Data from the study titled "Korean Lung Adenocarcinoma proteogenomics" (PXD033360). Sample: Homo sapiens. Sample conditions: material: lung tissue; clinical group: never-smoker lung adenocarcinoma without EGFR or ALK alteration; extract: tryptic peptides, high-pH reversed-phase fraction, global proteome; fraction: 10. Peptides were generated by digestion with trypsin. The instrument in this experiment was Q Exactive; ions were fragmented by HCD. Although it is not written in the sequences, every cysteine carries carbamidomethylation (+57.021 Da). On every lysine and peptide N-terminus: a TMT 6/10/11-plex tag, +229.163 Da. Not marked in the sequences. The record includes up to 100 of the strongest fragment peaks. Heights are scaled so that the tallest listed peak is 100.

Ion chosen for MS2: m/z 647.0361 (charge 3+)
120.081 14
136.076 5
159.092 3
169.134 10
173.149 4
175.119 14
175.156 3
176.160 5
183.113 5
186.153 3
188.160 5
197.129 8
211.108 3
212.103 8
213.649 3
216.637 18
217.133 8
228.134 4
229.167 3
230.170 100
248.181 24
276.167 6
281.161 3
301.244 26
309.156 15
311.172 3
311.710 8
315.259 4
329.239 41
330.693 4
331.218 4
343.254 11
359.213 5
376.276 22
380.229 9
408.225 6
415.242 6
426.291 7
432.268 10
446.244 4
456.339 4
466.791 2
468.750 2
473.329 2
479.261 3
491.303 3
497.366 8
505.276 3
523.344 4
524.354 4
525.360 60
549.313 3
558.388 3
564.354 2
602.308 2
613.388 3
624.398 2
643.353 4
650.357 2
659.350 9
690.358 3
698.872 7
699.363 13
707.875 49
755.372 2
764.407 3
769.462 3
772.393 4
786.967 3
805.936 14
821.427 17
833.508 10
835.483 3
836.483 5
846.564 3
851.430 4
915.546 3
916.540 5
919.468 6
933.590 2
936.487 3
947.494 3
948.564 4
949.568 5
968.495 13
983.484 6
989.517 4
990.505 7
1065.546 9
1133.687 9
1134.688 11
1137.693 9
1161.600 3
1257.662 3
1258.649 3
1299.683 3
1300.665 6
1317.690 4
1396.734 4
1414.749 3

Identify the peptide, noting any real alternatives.
VPVPPNVAFELDRTR (confidence 0.99)

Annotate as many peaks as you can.
120.081 → immonium F
169.134 → internal-PV-CO
175.119 → y1
197.129 → internal-PV
212.103 → internal-PN
216.637 → y3^2
230.170 → cleaved tag
276.167 → y2
301.244 → a1
309.156 → internal-PPN
311.172 → internal-PNV
329.239 → b1
330.693 → y5^2
408.225 → internal-VPPN
415.242 → y3-NH3
426.291 → b2
432.268 → y3
468.750 → y7^2
479.261 → internal-PPNVA
497.366 → a3
505.276 → y13^3
525.360 → b3
602.308 → y10-NH3^2
643.353 → y5-NH3
659.350 → y11^2
698.872 → y12-H2O^2
699.363 → y12-NH3^2
707.875 → y12^2
772.393 → y6-NH3
805.936 → y14^2
833.508 → b6
915.546 → b7-NH3
919.468 → y7-NH3
936.487 → y7
989.517 → y8-H2O
990.505 → y8-NH3
1299.683 → y11-H2O
1300.665 → y11-NH3
1317.690 → y11
1396.734 → y12-H2O
1414.749 → y12